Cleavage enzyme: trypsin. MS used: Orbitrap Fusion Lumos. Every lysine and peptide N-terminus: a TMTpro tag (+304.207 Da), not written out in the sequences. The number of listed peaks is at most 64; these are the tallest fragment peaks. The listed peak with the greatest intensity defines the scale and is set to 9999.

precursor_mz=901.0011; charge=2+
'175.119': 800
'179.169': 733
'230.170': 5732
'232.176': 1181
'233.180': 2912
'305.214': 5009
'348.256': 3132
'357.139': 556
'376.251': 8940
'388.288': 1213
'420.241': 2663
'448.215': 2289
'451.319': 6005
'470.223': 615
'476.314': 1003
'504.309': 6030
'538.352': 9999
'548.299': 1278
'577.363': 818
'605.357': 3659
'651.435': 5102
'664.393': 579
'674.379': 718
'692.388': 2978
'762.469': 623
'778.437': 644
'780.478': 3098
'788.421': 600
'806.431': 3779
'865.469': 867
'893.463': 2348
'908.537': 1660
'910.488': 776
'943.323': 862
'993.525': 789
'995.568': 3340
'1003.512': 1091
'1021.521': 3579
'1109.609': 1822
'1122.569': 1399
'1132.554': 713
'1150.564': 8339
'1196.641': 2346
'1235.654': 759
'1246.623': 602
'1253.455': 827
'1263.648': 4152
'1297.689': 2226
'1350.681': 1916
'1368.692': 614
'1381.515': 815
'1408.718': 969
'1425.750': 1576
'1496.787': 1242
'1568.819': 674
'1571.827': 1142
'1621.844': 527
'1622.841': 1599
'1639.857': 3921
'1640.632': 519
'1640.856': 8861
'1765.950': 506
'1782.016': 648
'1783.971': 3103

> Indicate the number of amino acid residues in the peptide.
11 amino acid residues.

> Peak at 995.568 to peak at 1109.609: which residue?
A difference of 114.041 is observed; it matches asparagine (N), residue mass 114.043.

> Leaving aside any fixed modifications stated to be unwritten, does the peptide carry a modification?
No modification to report.

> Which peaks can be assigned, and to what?
305.214 [tag ion], 348.256 [a1], 376.251 [b1], 451.319 [y1], 476.314 [a2], 504.309 [b2], 538.352 [y2], 577.363 [a3], 605.357 [b3], 651.435 [y3], 664.393 [a4], 674.379 [b4-H2O], 692.388 [b4], 762.469 [y4-H2O], 778.437 [a5], 780.478 [y4], 788.421 [b5-H2O], 806.431 [b5], 865.469 [a6], 893.463 [b6], 908.537 [y5], 993.525 [a7], 995.568 [y6], 1003.512 [b7-H2O], 1021.521 [b7], 1109.609 [y7], 1122.569 [a8], 1132.554 [b8-H2O], 1150.564 [b8], 1196.641 [y8], 1235.654 [a9], 1246.623 [b9-NH3], 1263.648 [b9], 1297.689 [y9], 1350.681 [b10], 1408.718 [y10-NH3], 1425.750 [y10]

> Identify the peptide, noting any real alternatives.
AQTSNSQEISK, almost certain, 99%

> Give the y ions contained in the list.
y1, y2, y3, y4, y5, y6, y7, y8, y9 and y10.

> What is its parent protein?
Sp110 nuclear body protein (Sp110, Q8BVK9), residues 317 to 327; the same sequence is also encoded elsewhere (other genes: 3).

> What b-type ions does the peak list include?
b1, b2, b3, b4, b5, b6, b7, b8, b9 and b10.